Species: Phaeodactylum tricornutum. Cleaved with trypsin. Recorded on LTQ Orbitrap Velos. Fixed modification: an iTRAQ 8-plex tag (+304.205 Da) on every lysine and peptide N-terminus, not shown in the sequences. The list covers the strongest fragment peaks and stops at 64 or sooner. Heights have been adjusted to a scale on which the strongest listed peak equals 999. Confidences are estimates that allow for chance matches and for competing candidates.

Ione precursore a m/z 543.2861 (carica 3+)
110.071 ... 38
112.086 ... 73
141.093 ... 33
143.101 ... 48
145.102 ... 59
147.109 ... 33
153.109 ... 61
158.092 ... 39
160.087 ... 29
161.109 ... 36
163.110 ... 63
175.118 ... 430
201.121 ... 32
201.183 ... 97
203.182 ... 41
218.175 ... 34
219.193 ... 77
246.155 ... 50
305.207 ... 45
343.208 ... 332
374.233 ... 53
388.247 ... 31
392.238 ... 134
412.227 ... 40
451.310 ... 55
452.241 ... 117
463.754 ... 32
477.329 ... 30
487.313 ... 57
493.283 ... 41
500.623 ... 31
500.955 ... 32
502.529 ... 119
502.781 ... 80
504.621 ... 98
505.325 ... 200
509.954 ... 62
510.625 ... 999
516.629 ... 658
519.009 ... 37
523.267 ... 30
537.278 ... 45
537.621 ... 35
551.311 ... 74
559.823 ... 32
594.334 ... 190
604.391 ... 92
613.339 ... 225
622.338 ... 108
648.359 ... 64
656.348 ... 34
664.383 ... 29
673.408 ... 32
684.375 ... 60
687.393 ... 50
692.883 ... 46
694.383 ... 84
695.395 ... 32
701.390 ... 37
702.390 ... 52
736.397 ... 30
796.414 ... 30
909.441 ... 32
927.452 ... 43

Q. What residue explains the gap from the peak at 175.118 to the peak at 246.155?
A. A gap of 71.037 fits alanine (A), residue mass 71.037.

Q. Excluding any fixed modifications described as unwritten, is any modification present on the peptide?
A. Yes. Modification entry: phosphorylation on S9.

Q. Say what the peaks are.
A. [(175.118, "y1 +R"), (246.155, "y2 +A"), (343.208, "y3 +P"), (392.238, "b1 +S"), (505.325, "b2 +L"), (604.391, "b3 +V"), (559.823, "b8²⁺"), (158.092, "y1-NH3"), (412.227, "y4-H3PO4"), (487.313, "b2-H2O"), (673.408, "b4-H2O"), (551.311, "b8-NH3²⁺"), (594.334, "b9-H3PO4²⁺"), (477.329, "a2"), (510.625, "p-H3PO4³⁺"), (537.278, "p-H2O³⁺"), (112.086, "imm R-NH3")]

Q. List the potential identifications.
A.
- SLVSSSPRS(+79.97)PAR, 98%

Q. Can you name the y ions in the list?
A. y1, y2 and y3.

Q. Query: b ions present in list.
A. b1, b2, b3 and b8.

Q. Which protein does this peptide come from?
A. FAM13A-like domain-containing protein (PTTT1_LOCUS46286, A0A8J9XBN8), residues 690 to 701.

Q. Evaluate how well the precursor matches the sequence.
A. The calculated m/z is 543.2872, so the error is -2.0 ppm.